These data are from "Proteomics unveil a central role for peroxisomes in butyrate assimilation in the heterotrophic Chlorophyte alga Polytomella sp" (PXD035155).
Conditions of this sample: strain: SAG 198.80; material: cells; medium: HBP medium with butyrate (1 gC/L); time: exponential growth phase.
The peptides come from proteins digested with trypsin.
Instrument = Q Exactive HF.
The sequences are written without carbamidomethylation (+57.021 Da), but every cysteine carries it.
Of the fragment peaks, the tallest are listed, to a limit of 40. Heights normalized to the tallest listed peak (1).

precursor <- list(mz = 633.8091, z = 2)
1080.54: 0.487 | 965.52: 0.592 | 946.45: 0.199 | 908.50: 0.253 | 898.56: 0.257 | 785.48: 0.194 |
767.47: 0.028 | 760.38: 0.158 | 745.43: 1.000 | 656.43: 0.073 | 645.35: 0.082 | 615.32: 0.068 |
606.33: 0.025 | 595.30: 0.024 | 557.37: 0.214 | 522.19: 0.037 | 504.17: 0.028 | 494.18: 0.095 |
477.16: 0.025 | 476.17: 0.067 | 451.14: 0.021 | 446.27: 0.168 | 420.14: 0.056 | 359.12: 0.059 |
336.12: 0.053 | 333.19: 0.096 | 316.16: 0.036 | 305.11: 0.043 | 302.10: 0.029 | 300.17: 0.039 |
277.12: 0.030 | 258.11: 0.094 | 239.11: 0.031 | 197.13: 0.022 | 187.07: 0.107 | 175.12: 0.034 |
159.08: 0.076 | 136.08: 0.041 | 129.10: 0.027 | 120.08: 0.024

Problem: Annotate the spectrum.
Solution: {"175.12": "y1 +R", "333.19": "y3 +TG", "446.27": "y4 +I", "745.43": "y6 +IW", "908.50": "y7 +Y", "965.52": "y8 +G", "1080.54": "y9 +D", "187.07": "b2 +DA", "302.10": "b3 +D", "359.12": "b4 +G", "522.19": "b5 +Y", "316.16": "y3-NH3", "615.32": "y5-NH3", "504.17": "b5-H2O", "159.08": "a2", "494.18": "a5", "300.17": "IW internal", "336.12": "DGY internal", "136.08": "immonium Y"}

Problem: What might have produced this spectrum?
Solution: {"DADGYIWITGR": "99%"}

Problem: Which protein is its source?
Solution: acetate--CoA ligase (PPAR00522_LOCUS4459, A0A7S0UP38, Polytomella parva), residues 152 to 162.

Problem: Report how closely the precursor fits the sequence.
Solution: Taking 633.8093 as the calculated m/z, the error equals -0.3 ppm.